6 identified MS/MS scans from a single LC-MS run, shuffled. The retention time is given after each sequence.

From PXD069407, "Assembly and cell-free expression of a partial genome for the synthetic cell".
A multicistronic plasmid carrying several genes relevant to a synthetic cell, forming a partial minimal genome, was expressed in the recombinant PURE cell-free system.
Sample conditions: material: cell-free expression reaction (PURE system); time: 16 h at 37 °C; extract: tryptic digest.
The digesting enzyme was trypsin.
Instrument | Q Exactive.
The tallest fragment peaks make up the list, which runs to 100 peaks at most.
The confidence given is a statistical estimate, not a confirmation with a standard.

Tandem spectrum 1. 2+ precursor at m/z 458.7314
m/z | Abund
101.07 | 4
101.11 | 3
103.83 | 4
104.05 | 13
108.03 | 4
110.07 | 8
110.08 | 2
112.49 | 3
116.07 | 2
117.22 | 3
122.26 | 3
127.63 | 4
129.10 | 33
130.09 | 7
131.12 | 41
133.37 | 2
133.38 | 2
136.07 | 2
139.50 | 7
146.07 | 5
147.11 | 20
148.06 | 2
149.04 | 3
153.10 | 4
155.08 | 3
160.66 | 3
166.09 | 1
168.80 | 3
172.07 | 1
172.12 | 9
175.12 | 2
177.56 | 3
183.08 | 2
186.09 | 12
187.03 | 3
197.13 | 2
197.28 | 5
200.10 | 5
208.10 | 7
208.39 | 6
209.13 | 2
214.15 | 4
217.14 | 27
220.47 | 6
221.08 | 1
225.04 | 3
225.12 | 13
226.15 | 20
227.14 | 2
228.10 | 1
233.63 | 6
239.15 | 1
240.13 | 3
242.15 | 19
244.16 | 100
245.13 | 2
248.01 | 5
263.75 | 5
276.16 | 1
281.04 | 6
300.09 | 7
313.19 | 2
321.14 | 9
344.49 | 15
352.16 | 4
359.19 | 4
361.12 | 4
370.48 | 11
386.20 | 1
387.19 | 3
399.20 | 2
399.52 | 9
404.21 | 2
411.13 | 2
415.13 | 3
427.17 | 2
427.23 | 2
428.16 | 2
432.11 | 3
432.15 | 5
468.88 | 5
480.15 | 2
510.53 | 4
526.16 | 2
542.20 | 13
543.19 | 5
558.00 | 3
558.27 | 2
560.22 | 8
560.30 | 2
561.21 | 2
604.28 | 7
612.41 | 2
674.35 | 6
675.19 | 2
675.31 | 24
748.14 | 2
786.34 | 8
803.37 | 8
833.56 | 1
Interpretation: IQANMDPK
Certainty: very strong
Alternative assignments: none close
Identified fragments:
  147.11 y1
  244.16 y2
  359.19 y3
  604.28 y5
  675.31 y6
  803.37 y7
  242.15 b2
  313.19 b3
  427.23 b4
  558.27 b5
  129.10 y1-H2O
  130.09 y1-NH3
  226.15 y2-H2O
  227.14 y2-NH3
  786.34 y7-NH3
  225.12 b2-NH3
  214.15 a2
  361.12 internal-NMD
  432.15 internal-ANMD
  101.07 imm(Q)
  101.11 imm(K)
  104.05 imm(M)
Eluted at 35.2 min

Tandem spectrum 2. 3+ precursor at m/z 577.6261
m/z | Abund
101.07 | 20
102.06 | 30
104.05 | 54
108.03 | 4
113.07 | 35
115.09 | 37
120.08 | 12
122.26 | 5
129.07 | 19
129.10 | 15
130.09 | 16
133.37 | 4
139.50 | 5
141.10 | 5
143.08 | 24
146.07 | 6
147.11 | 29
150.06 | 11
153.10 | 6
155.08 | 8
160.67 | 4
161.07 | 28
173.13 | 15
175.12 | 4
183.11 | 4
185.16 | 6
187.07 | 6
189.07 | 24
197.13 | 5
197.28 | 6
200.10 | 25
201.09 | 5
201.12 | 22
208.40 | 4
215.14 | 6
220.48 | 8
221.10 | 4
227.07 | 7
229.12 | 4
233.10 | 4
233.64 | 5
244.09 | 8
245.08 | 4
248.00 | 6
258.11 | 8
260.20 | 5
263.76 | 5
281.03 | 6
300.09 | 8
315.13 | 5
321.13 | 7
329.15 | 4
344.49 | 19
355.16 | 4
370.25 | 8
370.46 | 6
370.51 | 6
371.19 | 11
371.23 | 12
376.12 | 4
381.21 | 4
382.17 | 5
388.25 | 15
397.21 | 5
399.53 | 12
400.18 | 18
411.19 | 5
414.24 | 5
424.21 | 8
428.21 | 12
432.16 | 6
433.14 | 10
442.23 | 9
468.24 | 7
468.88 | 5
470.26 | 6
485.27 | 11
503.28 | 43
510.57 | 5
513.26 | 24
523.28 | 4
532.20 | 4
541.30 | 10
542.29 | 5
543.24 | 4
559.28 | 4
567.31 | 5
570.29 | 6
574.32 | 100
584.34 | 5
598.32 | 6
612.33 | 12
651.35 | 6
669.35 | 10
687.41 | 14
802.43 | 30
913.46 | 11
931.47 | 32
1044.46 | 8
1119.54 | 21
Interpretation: AAGAELVGMEDLADQIK
Certainty: very strong
Alternative assignments: none close
Identified fragments:
  147.11 y1
  260.20 y2
  388.25 y3
  503.28 y4
  574.32 y5
  687.41 y6
  802.43 y7
  931.47 y8
  1119.54 y10
  143.08 b2
  200.10 b3
  400.18 b5
  513.26 b6
  612.33 b7
  669.35 b8
  1044.46 b11
  129.10 y1-H2O
  130.09 y1-NH3
  370.25 y3-H2O
  371.23 y3-NH3
  485.27 y4-H2O
  913.46 y8-H2O
  382.17 b5-H2O
  651.35 b8-H2O
  115.09 a2
  584.34 a7
  129.07 internal-AG
  161.07 internal-GM-CO
  187.07 internal-AD
  189.07 internal-GM
  201.09 internal-AE
  201.12 internal-DL-CO
  227.07 internal-ED-H2O
  229.12 internal-DL
  244.09 internal-DQ
  245.08 internal-ED
  258.11 internal-GAE
  329.15 internal-AGAE
  376.12 internal-MED
  428.21 internal-LADQ
  433.14 internal-GMED
  101.07 imm(Q)
  102.06 imm(E)
  104.05 imm(M)
Eluted at 102.5 min

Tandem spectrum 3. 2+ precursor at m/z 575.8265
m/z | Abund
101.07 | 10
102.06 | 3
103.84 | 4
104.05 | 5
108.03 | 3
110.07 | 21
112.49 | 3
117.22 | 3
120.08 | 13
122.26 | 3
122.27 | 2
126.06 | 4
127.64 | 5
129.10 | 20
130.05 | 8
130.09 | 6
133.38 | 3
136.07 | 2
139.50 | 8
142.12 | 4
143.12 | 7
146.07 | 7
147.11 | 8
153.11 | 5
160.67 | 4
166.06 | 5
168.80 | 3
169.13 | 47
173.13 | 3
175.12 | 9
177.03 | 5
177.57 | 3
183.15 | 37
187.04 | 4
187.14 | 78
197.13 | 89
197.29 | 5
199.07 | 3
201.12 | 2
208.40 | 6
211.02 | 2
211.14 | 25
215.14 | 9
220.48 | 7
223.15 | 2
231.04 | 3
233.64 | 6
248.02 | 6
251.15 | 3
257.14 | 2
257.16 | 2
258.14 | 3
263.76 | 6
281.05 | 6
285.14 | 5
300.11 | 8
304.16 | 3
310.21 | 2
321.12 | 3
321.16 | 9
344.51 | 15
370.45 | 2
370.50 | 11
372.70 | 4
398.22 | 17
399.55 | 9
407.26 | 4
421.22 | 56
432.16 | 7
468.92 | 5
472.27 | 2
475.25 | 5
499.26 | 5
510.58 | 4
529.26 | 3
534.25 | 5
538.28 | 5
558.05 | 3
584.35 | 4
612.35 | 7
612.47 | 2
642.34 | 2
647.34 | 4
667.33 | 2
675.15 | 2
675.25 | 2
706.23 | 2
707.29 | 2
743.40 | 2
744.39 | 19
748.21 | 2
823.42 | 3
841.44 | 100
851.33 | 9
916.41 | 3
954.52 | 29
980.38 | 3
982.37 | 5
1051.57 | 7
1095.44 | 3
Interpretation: VPLPPLTEER
Certainty: very strong
Alternative assignments: none close
Identified fragments:
  175.12 y1
  304.16 y2
  534.25 y4
  647.34 y5
  744.39 y6
  372.70 y6++
  841.44 y7
  421.22 y7++
  954.52 y8
  1051.57 y9
  197.13 b2
  310.21 b3
  407.26 b4
  823.42 y7-H2O
  169.13 a2
  183.15 internal-PL-CO
  187.14 internal-LT-CO
  211.14 internal-PL
  215.14 internal-LT
  538.28 internal-PPLTE
  667.33 internal-PPLTEE
  102.06 imm(E)
Eluted at 81.4 min

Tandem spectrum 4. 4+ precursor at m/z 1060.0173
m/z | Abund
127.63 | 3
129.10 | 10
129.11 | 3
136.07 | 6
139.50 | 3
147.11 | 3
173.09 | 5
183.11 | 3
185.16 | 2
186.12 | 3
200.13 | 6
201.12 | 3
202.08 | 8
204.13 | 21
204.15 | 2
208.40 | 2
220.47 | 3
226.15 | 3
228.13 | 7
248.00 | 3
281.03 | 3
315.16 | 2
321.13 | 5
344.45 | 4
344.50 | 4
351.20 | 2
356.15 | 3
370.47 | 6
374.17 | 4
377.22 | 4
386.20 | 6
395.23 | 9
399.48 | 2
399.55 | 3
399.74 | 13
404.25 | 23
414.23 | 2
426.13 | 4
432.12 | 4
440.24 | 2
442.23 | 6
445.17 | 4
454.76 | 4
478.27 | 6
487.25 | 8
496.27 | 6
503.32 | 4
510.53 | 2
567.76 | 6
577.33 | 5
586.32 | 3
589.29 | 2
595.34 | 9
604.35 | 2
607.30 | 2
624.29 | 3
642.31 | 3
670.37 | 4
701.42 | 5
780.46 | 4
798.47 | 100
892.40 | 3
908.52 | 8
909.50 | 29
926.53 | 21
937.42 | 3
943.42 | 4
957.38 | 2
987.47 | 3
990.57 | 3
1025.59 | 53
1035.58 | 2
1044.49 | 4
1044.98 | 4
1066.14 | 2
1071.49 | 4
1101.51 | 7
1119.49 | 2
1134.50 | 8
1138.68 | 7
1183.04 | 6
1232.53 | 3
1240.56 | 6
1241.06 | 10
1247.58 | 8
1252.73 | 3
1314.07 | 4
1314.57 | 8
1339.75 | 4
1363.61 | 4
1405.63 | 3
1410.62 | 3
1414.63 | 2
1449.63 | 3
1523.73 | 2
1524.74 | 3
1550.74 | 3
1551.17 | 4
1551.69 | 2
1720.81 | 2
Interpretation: KPTDAESYGNAIYIANHQNNYDM(ox)VTASNIVQPPTVTVGK
Certainty: very strong
Alternative assignments: none close
Identified fragments:
  404.25 y4
  503.32 y5
  701.42 y7
  798.47 y8
  399.74 y8++
  926.53 y9
  1025.59 y10
  1138.68 y11
  1252.73 y12
  1339.75 y13
  670.37 y13++
  442.23 b4
  642.31 b6
  892.40 b8
  1134.50 b11
  567.76 b11++
  1247.58 b12
  624.29 b12++
  1523.73 b14
  987.47 b18++
  1044.49 b19++
  1101.51 b20++
  1183.04 b21++
  1240.56 b22++
  1314.07 b23++
  1363.61 b24++
  1449.63 b26++
  1071.49 b29+++
  780.46 y8-H2O
  908.52 y9-H2O
  909.50 y9-NH3
  454.76 y9-H2O++
  1405.63 b25-NH3++
  315.16 internal-SNI
  374.17 internal-TASN
  386.20 internal-ASNI
  395.23 internal-PPTV
  426.13 internal-YDM(ox)
  496.27 internal-PPTVT
  595.34 internal-PPTVTV
  1241.06 b22++ M+1
  1314.57 b23++ M+1
  1524.74 b14 M+1
Eluted at 96.6 min

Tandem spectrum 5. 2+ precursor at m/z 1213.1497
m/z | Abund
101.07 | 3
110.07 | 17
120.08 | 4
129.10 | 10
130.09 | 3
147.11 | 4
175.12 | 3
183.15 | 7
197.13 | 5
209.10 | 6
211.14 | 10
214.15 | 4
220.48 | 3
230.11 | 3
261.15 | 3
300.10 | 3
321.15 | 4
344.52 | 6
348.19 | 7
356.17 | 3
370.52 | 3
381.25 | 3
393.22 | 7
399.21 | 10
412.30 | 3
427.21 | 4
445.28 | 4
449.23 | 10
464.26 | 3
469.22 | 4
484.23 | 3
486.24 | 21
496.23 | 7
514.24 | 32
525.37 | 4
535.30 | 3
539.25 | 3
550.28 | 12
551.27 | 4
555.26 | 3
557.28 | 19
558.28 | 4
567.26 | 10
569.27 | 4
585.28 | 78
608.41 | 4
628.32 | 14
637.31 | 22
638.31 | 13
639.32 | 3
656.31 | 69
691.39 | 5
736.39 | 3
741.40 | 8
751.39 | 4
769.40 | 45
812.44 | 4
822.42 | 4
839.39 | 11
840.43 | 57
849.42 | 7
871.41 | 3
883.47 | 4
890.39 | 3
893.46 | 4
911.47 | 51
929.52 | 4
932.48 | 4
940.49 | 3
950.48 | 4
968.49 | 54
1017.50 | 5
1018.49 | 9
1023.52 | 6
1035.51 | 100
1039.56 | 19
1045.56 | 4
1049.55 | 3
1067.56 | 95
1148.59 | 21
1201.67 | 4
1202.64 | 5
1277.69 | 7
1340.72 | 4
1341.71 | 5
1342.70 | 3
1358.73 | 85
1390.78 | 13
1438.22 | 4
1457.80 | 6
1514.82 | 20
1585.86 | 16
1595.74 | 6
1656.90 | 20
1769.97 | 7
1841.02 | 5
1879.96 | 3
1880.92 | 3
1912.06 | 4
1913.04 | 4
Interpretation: TGAFHAAIAAGVPIIPVCVSTTSNK
Certainty: very strong
Alternative assignments: none close
Identified fragments:
  147.11 y1
  261.15 y2
  348.19 y3
  449.23 y4
  550.28 y5
  637.31 y6
  736.39 y7
  839.39 y8
  1035.51 y10
  1148.59 y11
  1358.73 y13
  1457.80 y14
  1514.82 y15
  1585.86 y16
  1656.90 y17
  1769.97 y18
  1841.02 y19
  1912.06 y20
  230.11 b3
  514.24 b5
  585.28 b6
  656.31 b7
  769.40 b8
  840.43 b9
  911.47 b10
  968.49 b11
  1067.56 b12
  1277.69 b14
  1390.78 b15
  1039.56 b22++
  129.10 y1-H2O
  130.09 y1-NH3
  1017.50 y10-H2O
  1018.49 y10-NH3
  1340.72 y13-H2O
  1341.71 y13-NH3
  496.23 b5-H2O
  567.26 b6-H2O
  638.31 b7-H2O
  751.39 b8-H2O
  822.42 b9-H2O
  893.46 b10-H2O
  950.48 b11-H2O
  1049.55 b12-H2O
  486.24 a5
  557.28 a6
  628.32 a7
  741.40 a8
  812.44 a9
  883.47 a10
  940.49 a11
  183.15 internal-PI-CO
  197.13 internal-VP
  209.10 internal-HA
  211.14 internal-PI
  356.17 internal-AFH
  393.22 internal-HAAI
  399.21 internal-PVCV
  427.21 internal-AFHA
  110.07 imm(H)
  120.08 imm(F)
Eluted at 103.9 min

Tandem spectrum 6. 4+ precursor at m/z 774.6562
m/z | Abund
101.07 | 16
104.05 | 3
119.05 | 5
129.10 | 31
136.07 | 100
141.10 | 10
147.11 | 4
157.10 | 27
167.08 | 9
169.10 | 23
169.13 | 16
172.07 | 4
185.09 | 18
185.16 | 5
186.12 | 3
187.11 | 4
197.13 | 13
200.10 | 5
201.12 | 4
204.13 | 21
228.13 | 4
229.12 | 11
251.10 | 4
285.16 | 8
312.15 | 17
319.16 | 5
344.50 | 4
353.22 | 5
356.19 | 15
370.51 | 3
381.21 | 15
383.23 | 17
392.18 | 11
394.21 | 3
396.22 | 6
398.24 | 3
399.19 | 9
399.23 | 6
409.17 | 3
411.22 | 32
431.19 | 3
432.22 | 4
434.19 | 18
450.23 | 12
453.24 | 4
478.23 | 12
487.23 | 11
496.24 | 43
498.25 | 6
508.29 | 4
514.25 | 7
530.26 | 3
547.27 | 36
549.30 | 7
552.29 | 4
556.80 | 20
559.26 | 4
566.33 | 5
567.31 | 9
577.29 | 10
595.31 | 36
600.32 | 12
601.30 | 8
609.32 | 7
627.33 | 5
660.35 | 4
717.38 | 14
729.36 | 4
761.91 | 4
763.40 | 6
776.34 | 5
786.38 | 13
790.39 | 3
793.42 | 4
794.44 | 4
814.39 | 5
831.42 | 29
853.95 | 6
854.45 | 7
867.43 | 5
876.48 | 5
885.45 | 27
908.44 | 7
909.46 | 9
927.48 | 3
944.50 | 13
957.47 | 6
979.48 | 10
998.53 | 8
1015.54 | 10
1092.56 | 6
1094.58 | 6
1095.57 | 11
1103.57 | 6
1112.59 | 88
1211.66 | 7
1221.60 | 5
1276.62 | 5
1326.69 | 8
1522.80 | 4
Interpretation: GVQAMLDAVIDYLPSPVDVPAINGILDDGK
Certainty: very strong
Alternative assignments: none close
Identified fragments:
  147.11 y1
  204.13 y2
  319.16 y3
  434.19 y4
  547.27 y5
  660.35 y6
  717.38 y7
  831.42 y8
  944.50 y9
  1015.54 y10
  1112.59 y11
  556.80 y11++
  1211.66 y12
  1326.69 y13
  1522.80 y15
  761.91 y15++
  853.95 y17++
  157.10 b2
  285.16 b3
  356.19 b4
  487.23 b5
  600.32 b6
  786.38 b8
  885.45 b9
  998.53 b10
  1276.62 b12
  186.12 y2-H2O
  187.11 y2-NH3
  814.39 y8-NH3
  927.48 y9-NH3
  1094.58 y11-H2O
  867.43 b9-H2O
  129.10 a2
  141.10 internal-PA-CO
  167.08 internal-PS-H2O
  169.10 internal-PA
  169.13 internal-PV-CO
  172.07 internal-NG
  185.09 internal-PS
  197.13 internal-PV
  200.10 internal-QA
  201.12 internal-LD-CO
  228.13 internal-VQ
  229.12 internal-LD
  312.15 internal-PVD
  381.21 internal-PSPV
  392.18 internal-IDY
  396.22 internal-PAIN
  398.24 internal-INGI
  399.19 internal-SPVD
  399.23 internal-LDAV
  411.22 internal-PVDV
  431.19 internal-AMLD
  453.24 internal-PAING
  496.24 internal-PSPVD
  566.33 internal-PAINGI
  595.31 internal-PSPVDV
  101.07 imm(Q)
  104.05 imm(M)
  136.07 imm(Y)
  854.45 y17++ M+1
Probable co-eluting peptide: GATVELADGVEGYLR (2+, m/z 775.40): y4 508.29, y7 793.42, y8 908.44, y9 979.48, y10 1092.56, y11 1221.60
Eluted at 122.4 min